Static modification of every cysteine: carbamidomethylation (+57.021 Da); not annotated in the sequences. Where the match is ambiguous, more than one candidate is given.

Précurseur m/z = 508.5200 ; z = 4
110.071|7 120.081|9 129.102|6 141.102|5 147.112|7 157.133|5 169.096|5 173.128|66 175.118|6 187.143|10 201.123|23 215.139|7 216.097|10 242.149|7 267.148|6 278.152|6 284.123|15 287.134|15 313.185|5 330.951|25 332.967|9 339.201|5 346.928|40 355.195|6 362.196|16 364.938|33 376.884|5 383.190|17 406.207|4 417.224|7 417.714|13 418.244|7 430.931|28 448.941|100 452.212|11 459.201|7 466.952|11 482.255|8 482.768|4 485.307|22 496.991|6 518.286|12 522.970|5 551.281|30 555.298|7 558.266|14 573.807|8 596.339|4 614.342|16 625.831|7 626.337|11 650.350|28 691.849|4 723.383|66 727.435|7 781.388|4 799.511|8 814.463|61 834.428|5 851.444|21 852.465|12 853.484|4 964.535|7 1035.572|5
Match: PAPGEVVMSQAIQPAHATAR (prob. 0.90)
Monoisotopic mass: 2030.0367 Da; Share of listed intensity explained: 37%; Bonds covered: 13 of 19; Protein match: Acetyl-coenzyme A thioesterase (ACOT12, Q8WYK0); Residues: 4-23; Species: Homo sapiens
Ions assigned: imm. H (110.071), a2 (141.102), b2 (169.096), y1 (175.118), y5++ (278.152), internal PGE (284.123), internal SQA (287.134), internal QAI (313.185), internal IQP (339.201), y7++ (362.196), internal PGEV (383.190), y8-H2O++ (417.224), y8-NH3++ (417.714), y4 (418.244), b5 (452.212), y9++ (482.768), y10++ (518.286), b6 (551.281), y5 (555.298), y11-NH3++ (573.807), y12++ (625.831), y6 (626.337), b7 (650.350), y7 (723.383), b8 (781.388), y8 (851.444), y9 (964.535), y10 (1035.572)

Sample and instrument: In terms of species, the sample is from Homo sapiens. The protease here was trypsin. Acquired with HCD fragmentation.